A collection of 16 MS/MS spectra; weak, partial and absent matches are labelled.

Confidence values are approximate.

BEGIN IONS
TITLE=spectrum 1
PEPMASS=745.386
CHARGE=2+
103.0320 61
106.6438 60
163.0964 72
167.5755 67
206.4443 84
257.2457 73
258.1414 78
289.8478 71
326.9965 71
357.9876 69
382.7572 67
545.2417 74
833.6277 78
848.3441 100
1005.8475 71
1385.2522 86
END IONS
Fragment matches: 258.14 = b3
Peptide call: ISGQHIADYASSLK
Est. probability: 0.60

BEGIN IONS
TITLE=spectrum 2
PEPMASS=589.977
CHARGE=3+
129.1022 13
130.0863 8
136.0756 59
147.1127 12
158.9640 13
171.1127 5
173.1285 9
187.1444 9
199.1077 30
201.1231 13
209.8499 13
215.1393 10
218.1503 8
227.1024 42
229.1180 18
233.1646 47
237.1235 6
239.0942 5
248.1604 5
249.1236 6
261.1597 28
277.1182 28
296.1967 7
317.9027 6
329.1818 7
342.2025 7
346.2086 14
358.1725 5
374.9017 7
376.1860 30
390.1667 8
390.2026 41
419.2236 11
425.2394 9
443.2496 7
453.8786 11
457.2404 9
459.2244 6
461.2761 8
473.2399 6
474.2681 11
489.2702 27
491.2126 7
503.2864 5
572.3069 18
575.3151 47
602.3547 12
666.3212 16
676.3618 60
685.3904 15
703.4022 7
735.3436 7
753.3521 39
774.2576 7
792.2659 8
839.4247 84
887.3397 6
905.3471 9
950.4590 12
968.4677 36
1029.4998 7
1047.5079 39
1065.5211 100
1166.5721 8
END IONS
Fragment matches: 147.11 = y1, 218.15 = y2, 346.21 = y3, 474.27 = y4, 575.32 = y5, 676.36 = y6, 839.42 = y7, 968.47 = y8, 1065.52 = y9, 1166.57 = y10, 261.16 = b2, 390.20 = b3, 489.27 = b4, 602.35 = b5, 703.40 = b6, 129.10 = y1-18, 130.09 = y1-17, 201.12 = y2-17, 329.18 = y3-17, 457.24 = y4-17, 950.46 = y8-18, 1047.51 = y9-18, 685.39 = b6-18, 233.16 = a2, 461.28 = a4, 171.11 = internal TP-28, 187.14 = internal LT-28, 199.11 = internal TP, 215.14 = internal LT, 227.10 = internal PE, 229.12 = internal EV, 249.12 = internal FE-28, 277.12 = internal FE, 342.20 = internal EVL, 358.17 = internal TQQ, 376.19 = internal FEV, 390.17 = internal PEY, 443.25 = internal EVLT, 491.21 = internal TPEY, 136.08 = imm. Y
Peptide call: IFEVLTPEYTTQQAK
Est. probability: 0.99
Intensity explained: 80%
From protein: Uncharacterized protein (NVIE_021730, A0A060HLV0)
Protein's organism: Nitrososphaera viennensis

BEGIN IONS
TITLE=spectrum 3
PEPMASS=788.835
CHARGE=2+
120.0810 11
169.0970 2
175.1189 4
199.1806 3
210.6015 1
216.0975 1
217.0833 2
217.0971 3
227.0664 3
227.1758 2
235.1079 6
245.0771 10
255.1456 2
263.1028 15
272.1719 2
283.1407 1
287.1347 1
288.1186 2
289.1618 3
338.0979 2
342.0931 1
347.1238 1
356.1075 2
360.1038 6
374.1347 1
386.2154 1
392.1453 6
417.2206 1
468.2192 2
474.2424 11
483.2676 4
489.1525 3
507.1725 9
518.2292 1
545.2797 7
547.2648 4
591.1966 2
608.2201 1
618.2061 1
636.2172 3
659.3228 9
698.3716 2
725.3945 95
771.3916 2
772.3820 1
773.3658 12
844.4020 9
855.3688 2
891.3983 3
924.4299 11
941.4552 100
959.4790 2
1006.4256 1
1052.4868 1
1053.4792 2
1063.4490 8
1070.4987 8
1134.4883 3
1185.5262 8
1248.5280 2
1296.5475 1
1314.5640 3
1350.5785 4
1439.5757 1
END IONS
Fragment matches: 175.12 = y1, 289.16 = y2, 417.22 = y3, 474.24 = y4, 545.28 = y5, 659.32 = y6, 773.37 = y7, 844.40 = y8, 941.46 = y9, 1070.50 = y10, 1185.53 = y11, 1314.56 = y12, 263.10 = b2, 392.15 = b3, 507.17 = b4, 636.22 = b5, 924.43 = y9-17, 1052.49 = y10-18, 1053.48 = y10-17, 1296.55 = y12-18, 374.13 = b3-18, 618.21 = b5-18, 235.11 = a2, 608.22 = a5, 169.10 = internal PA, 217.08 = internal DE-28, 227.07 = internal DE-18, 245.08 = internal DE, 283.14 = internal PAN, 342.09 = internal DED-18, 360.10 = internal DED, 468.22 = internal PANNA, 120.08 = imm. F
Peptide call: FDEDEPANNAGQNR
Est. probability: 0.99
Intensity explained: 63%
From protein: Uncharacterized protein (NVIE_027010, A0A060HNE0)
Protein's organism: Nitrososphaera viennensis

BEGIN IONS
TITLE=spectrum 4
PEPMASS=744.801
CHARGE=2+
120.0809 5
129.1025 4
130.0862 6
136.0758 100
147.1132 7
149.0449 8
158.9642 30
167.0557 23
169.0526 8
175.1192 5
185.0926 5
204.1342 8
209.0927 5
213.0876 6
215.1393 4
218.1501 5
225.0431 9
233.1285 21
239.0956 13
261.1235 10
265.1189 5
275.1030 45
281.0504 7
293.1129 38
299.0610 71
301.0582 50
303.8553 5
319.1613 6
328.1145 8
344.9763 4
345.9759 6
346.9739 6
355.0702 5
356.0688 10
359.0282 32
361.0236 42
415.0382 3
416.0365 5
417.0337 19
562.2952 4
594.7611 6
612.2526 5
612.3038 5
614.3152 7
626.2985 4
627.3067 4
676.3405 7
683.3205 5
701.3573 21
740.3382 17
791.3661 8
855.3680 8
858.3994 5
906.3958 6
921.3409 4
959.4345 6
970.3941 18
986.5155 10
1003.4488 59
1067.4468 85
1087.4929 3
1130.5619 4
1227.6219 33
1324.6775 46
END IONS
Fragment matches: 147.11 = y1, 218.15 = y2, 626.30 = y6, 683.32 = y7, 740.34 = y8, 855.37 = y9, 970.39 = y10, 1067.45 = y11, 293.11 = b2, 129.10 = y1-18, 130.09 = y1-17, 562.30 = y6-64, 676.34 = y8-64, 791.37 = y9-64, 906.40 = y10-64, 1003.45 = y11-64, 275.10 = b2-18, 265.12 = a2, 328.11 = internal PDD, 120.08 = imm. F, 136.08 = imm. Y
Peptide call: [Acetyl]-SYEPDDGGGGM[Oxidation]FAK
Est. probability: 0.99
Intensity explained: 43%
From protein: Uncharacterized protein (NVIE_005870, A0A060HDJ7)
Protein's organism: Nitrososphaera viennensis

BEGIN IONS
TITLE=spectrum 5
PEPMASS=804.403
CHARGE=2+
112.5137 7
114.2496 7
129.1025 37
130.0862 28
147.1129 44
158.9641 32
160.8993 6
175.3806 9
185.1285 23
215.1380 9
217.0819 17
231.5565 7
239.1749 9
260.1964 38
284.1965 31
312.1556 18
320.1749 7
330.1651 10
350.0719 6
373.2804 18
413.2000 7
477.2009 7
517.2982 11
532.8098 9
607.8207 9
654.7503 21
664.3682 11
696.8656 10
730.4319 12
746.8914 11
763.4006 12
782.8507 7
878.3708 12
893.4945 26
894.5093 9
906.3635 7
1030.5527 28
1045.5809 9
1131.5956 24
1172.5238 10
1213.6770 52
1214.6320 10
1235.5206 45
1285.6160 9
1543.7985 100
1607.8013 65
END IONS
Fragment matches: 147.11 = y1, 260.20 = y2, 373.28 = y3, 730.43 = y6, 893.49 = y7, 1030.55 = y8, 1131.60 = y9, 746.89 = y12^2+, 217.08 = b2, 330.17 = b3, 477.20 = b4, 878.37 = b7, 1235.52 = b10, 129.10 = y1-18, 130.09 = y1-17, 1214.63 = y10-64, 312.16 = b3-18, 413.20 = b4-64, 1607.80 = p
Peptide call: DTLM[Oxidation]THYLEDILK
Est. probability: 0.99
Intensity explained: 51%
From protein: DUF3198 domain-containing protein (NVIE_008690, A0A060HNF2)
Protein's organism: Nitrososphaera viennensis

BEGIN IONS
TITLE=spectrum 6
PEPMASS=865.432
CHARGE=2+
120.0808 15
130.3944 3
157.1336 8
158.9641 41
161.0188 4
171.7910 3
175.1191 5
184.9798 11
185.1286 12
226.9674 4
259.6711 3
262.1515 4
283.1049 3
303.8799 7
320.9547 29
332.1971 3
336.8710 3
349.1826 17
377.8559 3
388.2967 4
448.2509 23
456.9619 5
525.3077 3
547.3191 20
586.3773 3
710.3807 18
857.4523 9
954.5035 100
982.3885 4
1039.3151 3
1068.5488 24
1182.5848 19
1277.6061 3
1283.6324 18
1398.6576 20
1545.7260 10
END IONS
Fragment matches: 175.12 = y1, 262.15 = y2, 349.18 = y3, 448.25 = y4, 547.32 = y5, 710.38 = y6, 857.45 = y7, 954.50 = y8, 1068.55 = y9, 1182.58 = y10, 1283.63 = y11, 1398.66 = y12, 1545.73 = y13, 185.13 = b2, 332.20 = b3, 157.13 = a2, 120.08 = imm. F
Peptide call: LAFDTNNPFYVVSSR
Est. probability: 0.99
Intensity explained: 70%
From protein: Putative signal peptidase I (NVIE_017480, A0A060HR70)
Protein's organism: Nitrososphaera viennensis

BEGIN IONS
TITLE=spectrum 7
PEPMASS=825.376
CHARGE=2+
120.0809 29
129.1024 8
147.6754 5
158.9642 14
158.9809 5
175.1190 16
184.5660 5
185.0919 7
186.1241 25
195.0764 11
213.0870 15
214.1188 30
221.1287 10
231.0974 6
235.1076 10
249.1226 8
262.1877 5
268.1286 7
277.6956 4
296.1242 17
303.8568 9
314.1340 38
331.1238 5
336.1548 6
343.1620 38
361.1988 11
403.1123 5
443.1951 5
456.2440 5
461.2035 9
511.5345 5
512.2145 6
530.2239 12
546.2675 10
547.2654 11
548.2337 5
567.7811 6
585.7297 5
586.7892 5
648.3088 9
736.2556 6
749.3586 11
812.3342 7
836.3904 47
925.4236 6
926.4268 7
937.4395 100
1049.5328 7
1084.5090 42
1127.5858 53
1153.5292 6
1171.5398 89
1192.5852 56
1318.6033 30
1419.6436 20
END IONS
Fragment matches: 175.12 = y1, 361.20 = y2, 547.27 = y4, 648.31 = y5, 749.36 = y6, 836.39 = y7, 937.44 = y8, 1084.51 = y9, 1171.54 = y10, 1318.60 = y11, 1419.64 = y12, 231.10 = b2, 1153.53 = y10-18, 213.09 = b2-18, 314.13 = b3-18, 461.20 = b4-18, 548.23 = b5-18, 221.13 = internal TF-28, 235.11 = internal FS, 249.12 = internal TF, 336.15 = internal TFS, 120.08 = imm. F
Peptide call: ETTFSFTSTTGEWR
Est. probability: 0.99
Intensity explained: 57%
From protein: PEFG-CTERM sorting domain-containing protein (NVIE_013530, A0A060HPV9)
Protein's organism: Nitrososphaera viennensis

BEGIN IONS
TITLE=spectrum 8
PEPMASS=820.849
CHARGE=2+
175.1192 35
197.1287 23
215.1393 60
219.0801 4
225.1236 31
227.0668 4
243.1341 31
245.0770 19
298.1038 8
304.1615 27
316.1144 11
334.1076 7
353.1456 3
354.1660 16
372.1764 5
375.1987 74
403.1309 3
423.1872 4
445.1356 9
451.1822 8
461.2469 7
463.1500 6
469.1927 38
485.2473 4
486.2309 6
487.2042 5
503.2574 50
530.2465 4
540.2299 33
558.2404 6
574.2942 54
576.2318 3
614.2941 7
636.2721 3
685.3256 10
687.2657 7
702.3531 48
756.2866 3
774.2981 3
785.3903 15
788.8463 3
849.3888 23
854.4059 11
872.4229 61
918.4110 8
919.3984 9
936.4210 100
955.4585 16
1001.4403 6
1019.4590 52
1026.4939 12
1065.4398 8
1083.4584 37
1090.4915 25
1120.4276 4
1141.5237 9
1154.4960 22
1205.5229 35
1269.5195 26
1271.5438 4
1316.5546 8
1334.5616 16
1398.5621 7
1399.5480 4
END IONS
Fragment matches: 175.12 = y1, 304.16 = y2, 375.20 = y3, 503.26 = y4, 574.29 = y5, 702.35 = y6, 849.39 = y7, 936.42 = y8, 1083.46 = y9, 1154.50 = y10, 1269.52 = y11, 1398.56 = y12, 243.13 = b2, 372.18 = b3, 487.20 = b4, 558.24 = b5, 485.25 = y4-18, 486.23 = y4-17, 685.33 = y6-17, 785.39 = y7-64, 872.42 = y8-64, 918.41 = y8-18, 919.40 = y8-17, 1019.46 = y9-64, 1065.44 = y9-18, 1090.49 = y10-64, 1205.52 = y11-64, 1334.56 = y12-64, 225.12 = b2-18, 354.17 = b3-18, 469.19 = b4-18, 540.23 = b5-18, 687.27 = b6-18, 774.30 = b7-18, 1120.43 = b10-18, 215.14 = a2, 530.25 = a5, 788.85 = p-64^2+, 219.08 = internal AM[Oxidation], 227.07 = internal ED-18, 245.08 = internal ED, 298.10 = internal EDA-18, 316.11 = internal EDA, 334.11 = internal DAM[Oxidation], 463.15 = internal EDAM[Oxidation]
Peptide call: ELEDAM[Oxidation]SM[Oxidation]QAQAER
Est. probability: 0.99
Intensity explained: 88%
From protein: Stomatin-like protein (NVIE_014050, A0A060HG84)
Protein's organism: Nitrososphaera viennensis

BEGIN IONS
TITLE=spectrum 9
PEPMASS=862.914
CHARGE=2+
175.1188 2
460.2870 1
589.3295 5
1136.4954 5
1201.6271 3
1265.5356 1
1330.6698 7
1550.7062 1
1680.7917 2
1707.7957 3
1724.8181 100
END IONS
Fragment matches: 175.12 = y1, 460.29 = y4, 589.33 = y5, 1201.63 = y10, 1330.67 = y11, 1136.50 = b10, 1265.54 = b11, 1550.71 = b14, 1724.82 = p
Peptide call: [Gln->pyro-Glu]-QAPDENRNLDETLAR
Est. probability: 0.90
Intensity explained: 96%
From protein: A-type ATP synthase subunit B (atpB, A0A060HSU8)
Protein's organism: Nitrososphaera viennensis

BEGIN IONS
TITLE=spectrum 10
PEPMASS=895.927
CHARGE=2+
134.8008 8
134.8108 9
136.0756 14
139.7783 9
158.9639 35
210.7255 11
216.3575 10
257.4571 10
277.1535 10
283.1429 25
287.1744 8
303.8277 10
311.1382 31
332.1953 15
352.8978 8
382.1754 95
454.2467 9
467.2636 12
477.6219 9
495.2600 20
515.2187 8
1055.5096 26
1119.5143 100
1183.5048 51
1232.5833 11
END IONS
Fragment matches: 1183.50 = y10, 311.14 = b2, 382.18 = b3, 495.26 = b4, 1119.51 = y10-64, 283.14 = a2, 467.26 = a4, 332.20 = internal FAL, 136.08 = imm. Y
Peptide call: YFALLPAM[Oxidation]FM[Oxidation]ESNPK
Est. probability: 0.90
Intensity explained: 65%
From protein: Potassium-transporting ATPase ATP-binding subunit (kdpB, A0A060HPD2)
Protein's organism: Nitrososphaera viennensis

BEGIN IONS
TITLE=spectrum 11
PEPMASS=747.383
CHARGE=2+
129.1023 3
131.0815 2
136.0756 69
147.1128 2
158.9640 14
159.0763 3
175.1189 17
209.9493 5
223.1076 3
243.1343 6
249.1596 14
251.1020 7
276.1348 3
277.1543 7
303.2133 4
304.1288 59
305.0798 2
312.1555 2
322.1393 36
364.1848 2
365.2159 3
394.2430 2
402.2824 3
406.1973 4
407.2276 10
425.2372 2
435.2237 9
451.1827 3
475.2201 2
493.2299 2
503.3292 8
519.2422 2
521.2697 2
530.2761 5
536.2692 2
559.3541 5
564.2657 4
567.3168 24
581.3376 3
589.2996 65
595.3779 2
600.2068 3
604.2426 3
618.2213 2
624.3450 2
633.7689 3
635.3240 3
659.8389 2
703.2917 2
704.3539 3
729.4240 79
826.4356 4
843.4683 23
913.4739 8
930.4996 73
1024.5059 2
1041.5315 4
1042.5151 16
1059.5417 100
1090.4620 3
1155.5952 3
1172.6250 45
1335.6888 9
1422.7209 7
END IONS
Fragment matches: 175.12 = y1, 303.21 = y2, 402.28 = y3, 503.33 = y4, 729.42 = y6, 365.22 = y6^2+, 843.47 = y7, 930.50 = y8, 1059.54 = y9, 530.28 = y9^2+, 1172.63 = y10, 1335.69 = y11, 1422.72 = y12, 159.08 = b2, 322.14 = b3, 435.22 = b4, 564.27 = b5, 826.44 = y7-17, 913.47 = y8-17, 1041.53 = y9-18, 1042.52 = y9-17, 521.27 = y9-18^2+, 1155.60 = y10-17, 659.84 = y11-17^2+, 304.13 = b3-18, 131.08 = a2, 407.23 = a4, 536.27 = a5, 223.11 = internal SY-28, 243.13 = internal IE, 249.16 = internal YI-28, 251.10 = internal SY, 277.15 = internal YI, 364.18 = internal SYI, 406.20 = internal YIE, 493.23 = internal SYIE, 136.08 = imm. Y
Peptide call: ASYIESNPETVKR
Est. probability: 0.99
Intensity explained: 80%
From protein: ABC uptake transporter, substrate-binding protein (NVIE_028050, A0A060HUG7)
Protein's organism: Nitrososphaera viennensis

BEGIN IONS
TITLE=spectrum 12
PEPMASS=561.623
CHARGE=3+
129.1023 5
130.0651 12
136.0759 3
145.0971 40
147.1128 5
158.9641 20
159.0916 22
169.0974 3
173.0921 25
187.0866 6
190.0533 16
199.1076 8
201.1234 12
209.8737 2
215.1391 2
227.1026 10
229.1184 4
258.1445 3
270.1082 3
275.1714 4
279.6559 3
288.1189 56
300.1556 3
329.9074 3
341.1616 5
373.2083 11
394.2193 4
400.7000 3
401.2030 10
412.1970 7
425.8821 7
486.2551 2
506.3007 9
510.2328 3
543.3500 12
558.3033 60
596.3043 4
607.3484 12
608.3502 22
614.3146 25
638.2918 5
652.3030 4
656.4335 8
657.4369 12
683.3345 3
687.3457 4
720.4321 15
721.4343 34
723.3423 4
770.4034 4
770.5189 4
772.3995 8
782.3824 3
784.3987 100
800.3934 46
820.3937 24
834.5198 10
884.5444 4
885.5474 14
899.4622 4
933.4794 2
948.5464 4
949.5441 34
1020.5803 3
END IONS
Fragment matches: 147.11 = y1, 275.17 = y3, 558.30 = y5, 279.66 = y5^2+, 687.35 = y6, 784.40 = y7, 258.14 = b2, 486.26 = b4, 614.31 = b6, 800.39 = b7, 400.70 = b7^2+, 899.46 = b8, 129.10 = y1-18, 201.12 = y2-17, 596.30 = b6-18, 782.38 = b7-18, 772.40 = a7, 341.16 = internal PWG, 412.20 = internal PWGA, 510.23 = internal PEPW, 638.29 = internal PEPWGA, 159.09 = imm. W
Peptide call: KEIDGAWVPEPWGAK
Est. probability: 0.99
Intensity explained: 41%
From protein: ABC uptake transporter, substrate-binding protein (NVIE_024150, A0A060HND3)
Protein's organism: Nitrososphaera viennensis

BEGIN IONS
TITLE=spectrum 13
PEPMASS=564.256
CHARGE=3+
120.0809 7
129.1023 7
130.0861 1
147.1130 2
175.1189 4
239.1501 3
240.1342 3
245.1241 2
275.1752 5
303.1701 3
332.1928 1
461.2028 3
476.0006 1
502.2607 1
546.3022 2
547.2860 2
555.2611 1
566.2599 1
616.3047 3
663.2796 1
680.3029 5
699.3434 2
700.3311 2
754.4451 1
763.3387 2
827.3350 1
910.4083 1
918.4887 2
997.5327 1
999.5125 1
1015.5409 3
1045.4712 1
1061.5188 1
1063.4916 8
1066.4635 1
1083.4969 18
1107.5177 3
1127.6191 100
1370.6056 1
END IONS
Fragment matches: 147.11 = y1, 332.19 = y3, 566.26 = y5, 680.30 = y6, 827.34 = y7, 129.10 = y1-18, 130.09 = y1-17, 502.26 = y5-64, 616.30 = y6-64, 663.28 = y6-17, 763.34 = y7-64, 910.41 = y8-64, 1370.61 = y12-64, 239.15 = b2-18, 240.13 = b2-17, 120.08 = b2-18^2+, 699.34 = b6-18, 700.33 = b6-17
Peptide call: QKPTFDFM[Oxidation]NSM[Oxidation]NAK
Est. probability: 0.90
Intensity explained: 21%
From protein: Neurotransmitter-gated ion-channel transmembrane domain-containing protein (NVIE_021530, A0A060HTK4)
Protein's organism: Nitrososphaera viennensis

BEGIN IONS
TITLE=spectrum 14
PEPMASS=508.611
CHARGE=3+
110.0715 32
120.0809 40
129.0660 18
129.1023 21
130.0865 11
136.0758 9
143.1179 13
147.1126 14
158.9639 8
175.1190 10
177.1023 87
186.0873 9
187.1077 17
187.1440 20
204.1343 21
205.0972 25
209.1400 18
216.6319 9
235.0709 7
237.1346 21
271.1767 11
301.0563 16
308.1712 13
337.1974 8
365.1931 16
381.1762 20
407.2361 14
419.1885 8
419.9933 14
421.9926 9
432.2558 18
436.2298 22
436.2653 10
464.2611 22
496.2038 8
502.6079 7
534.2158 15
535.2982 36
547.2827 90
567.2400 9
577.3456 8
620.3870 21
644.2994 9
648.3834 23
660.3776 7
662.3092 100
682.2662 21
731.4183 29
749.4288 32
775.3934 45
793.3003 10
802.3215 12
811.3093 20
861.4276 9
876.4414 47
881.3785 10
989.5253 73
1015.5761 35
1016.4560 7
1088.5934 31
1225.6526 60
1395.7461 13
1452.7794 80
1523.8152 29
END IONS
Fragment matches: 147.11 = y1, 432.26 = y3, 216.63 = y3^2+, 547.28 = y4, 662.31 = y5, 775.39 = y6, 876.44 = y7, 989.53 = y8, 1088.59 = y9, 1225.65 = y10, 1395.75 = y12, 1452.78 = y13, 129.07 = b2, 186.09 = b3, 436.23 = b5, 535.30 = b6, 648.38 = b7, 749.43 = b8, 129.10 = y1-18, 130.09 = y1-17, 644.30 = y5-18, 731.42 = b8-18, 620.39 = a7, 502.61 = p-18^3+, 1523.82 = p, 209.14 = internal HV-28, 237.13 = internal HV, 308.17 = internal GIH, 365.19 = internal GGIH, 110.07 = imm. H
Peptide call: AGGIHVLTIDDREK
Est. probability: 0.99
Intensity explained: 63%
From protein: 50S ribosomal protein L3 (rpl3p, A0A060HGI5)
Protein's organism: Nitrososphaera viennensis

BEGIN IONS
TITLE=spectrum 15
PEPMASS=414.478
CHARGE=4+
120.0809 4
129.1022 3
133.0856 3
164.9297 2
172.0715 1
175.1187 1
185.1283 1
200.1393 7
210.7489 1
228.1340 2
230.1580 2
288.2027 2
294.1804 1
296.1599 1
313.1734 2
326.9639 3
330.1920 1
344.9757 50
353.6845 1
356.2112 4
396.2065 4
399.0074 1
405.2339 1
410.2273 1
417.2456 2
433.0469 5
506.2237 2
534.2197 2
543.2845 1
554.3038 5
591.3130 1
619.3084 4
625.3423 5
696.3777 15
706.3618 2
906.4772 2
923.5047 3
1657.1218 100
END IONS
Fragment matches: 175.12 = y1, 288.20 = y2, 417.25 = y3, 554.30 = y4, 625.34 = y5, 313.17 = y5^2+, 696.38 = y6, 405.23 = y7^2+, 923.50 = y8, 619.31 = b5, 906.48 = y8-17, 591.31 = a5, 120.08 = imm. F
Peptide call: IKDDFINIAAHELR
Est. probability: 0.99
Intensity explained: 19%
From protein: histidine kinase (NVIE_005590, A0A060HDF3)
Protein's organism: Nitrososphaera viennensis

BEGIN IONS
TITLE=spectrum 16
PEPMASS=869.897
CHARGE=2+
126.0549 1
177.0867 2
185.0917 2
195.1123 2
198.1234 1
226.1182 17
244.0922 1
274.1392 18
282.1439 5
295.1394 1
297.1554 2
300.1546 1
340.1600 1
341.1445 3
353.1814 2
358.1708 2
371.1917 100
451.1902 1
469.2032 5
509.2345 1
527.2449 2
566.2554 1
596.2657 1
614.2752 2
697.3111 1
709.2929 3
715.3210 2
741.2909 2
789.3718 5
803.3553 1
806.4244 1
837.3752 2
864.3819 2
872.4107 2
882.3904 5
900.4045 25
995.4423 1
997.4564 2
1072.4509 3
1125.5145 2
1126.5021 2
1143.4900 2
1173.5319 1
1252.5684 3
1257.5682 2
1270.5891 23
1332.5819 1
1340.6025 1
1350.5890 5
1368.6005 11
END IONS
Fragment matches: 177.09 = y2, 274.14 = y3, 371.19 = y4, 1173.53 = y13, 1270.59 = y14, 244.09 = b3, 341.14 = b4, 469.20 = b5, 566.26 = b6, 837.38 = b9, 995.44 = b11, 1368.60 = b15, 353.18 = y4-18, 1252.57 = y14-18, 451.19 = b5-18, 1350.59 = b15-18, 1340.60 = a15, 185.09 = internal PS, 195.11 = internal PP, 198.12 = internal PQ-28, 226.12 = internal PQ, 282.14 = internal PPS, 297.16 = internal APQ, 527.24 = internal PPSSGT
Peptide call: GDAPQPPSSGTSTGQPPSA
Est. probability: 0.99
Intensity explained: 74%
From protein: Putative signal peptidase I (NVIE_017480, A0A060HR70)
Protein's organism: Nitrososphaera viennensis

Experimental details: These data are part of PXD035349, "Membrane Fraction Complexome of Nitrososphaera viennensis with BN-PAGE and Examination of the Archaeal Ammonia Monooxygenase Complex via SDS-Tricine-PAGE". Species sampled: Nitrososphaera viennensis EN76. Digestion enzyme: trypsin. For these measurements the instrument was Q Exactive HF. Fragment peaks have been charge-reduced to 1+ wherever their charge could be determined.